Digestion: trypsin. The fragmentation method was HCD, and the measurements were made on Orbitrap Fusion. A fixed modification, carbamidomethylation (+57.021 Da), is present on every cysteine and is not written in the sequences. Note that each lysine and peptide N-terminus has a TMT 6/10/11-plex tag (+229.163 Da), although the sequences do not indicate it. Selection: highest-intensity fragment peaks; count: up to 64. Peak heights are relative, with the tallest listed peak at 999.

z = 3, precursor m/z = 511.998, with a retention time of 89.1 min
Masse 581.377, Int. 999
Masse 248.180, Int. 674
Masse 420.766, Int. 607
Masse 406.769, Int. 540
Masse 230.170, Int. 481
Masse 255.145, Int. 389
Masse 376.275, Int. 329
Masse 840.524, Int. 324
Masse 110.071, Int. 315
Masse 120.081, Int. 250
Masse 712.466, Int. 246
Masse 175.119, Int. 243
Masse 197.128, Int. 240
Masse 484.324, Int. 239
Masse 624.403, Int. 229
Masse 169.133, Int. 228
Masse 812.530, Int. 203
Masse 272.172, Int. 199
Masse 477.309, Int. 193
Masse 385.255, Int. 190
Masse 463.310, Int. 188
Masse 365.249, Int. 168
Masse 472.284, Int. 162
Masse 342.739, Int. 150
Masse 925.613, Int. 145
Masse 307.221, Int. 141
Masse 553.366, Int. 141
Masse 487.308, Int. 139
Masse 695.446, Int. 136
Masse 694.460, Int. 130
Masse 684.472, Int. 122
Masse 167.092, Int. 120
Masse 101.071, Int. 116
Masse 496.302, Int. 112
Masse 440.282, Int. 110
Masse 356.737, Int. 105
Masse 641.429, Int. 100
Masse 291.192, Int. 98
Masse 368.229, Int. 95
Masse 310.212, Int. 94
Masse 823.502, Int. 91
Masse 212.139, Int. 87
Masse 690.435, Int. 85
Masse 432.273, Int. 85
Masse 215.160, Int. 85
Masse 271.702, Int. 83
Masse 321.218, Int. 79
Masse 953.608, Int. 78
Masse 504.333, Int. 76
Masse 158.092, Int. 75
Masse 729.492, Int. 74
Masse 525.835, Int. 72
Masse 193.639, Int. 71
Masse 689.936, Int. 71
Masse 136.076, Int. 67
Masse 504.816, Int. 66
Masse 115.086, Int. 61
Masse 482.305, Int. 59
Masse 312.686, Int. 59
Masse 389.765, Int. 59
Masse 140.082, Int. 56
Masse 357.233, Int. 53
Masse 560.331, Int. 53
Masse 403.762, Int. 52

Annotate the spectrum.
{"y1": 175.119, "y2": 272.172, "y3": 385.255, "y4": 484.324, "y5": 581.377, "y5²⁺": 291.192, "y6": 694.460, "b1²⁺": 193.639, "b4": 641.429, "b4²⁺": 321.218, "b5": 712.466, "b5²⁺": 356.737, "b6": 840.524, "b6²⁺": 420.766, "b7": 953.608, "b7²⁺": 477.309, "b8²⁺": 525.835, "y1-NH3": 158.092, "y2-NH3": 255.145, "y3-NH3": 368.229, "b2-NH3": 440.282, "b3-NH3": 553.366, "b4-NH3": 624.403, "b5-NH3": 695.446, "b6-NH3": 823.502, "a5": 684.472, "a6": 812.530, "a7": 925.613, "internal PV-CO": 169.133, "internal PV": 197.128, "internal LPV": 310.212, "immonium Q": 101.071, "cleaved tag": 230.170}

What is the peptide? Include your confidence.
1. RALAAQLPVLPR (confident)

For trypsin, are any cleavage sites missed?
The peptide has 1, after R1.

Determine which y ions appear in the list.
y1, y2, y3, y4, y5 and y6.